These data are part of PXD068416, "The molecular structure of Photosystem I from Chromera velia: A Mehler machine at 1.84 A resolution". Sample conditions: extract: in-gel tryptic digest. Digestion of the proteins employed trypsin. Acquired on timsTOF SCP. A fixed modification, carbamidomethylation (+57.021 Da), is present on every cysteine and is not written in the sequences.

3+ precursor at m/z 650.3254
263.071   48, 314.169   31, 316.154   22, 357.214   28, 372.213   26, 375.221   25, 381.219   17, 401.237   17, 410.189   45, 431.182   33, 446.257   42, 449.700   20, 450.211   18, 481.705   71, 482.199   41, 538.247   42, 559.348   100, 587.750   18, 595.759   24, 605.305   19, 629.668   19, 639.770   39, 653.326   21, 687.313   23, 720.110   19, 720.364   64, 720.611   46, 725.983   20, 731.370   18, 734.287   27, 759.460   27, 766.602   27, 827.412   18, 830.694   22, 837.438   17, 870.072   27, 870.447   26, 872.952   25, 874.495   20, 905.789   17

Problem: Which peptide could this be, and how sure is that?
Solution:
1. M(+15.99)DNSRNLDLDSIIAEVK (confidence 99%)

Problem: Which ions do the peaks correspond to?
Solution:
263.07  b2
357.21  y3-H2O
375.22  y3
446.26  y4
481.71  b8^2
538.25  b9^2
559.35  y5
595.76  b10^2
687.31  b12-NH3^2
734.29  b6
759.46  y7
874.50  y8

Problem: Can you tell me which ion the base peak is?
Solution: The peak at m/z 559.348 is the ion y5, which here means the last 5 residues (IAEVK), charge 1+.

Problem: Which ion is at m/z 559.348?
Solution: The ion y5 gives the peak at m/z 559.348; it corresponds to the last 5 residues (IAEVK), charge 1+.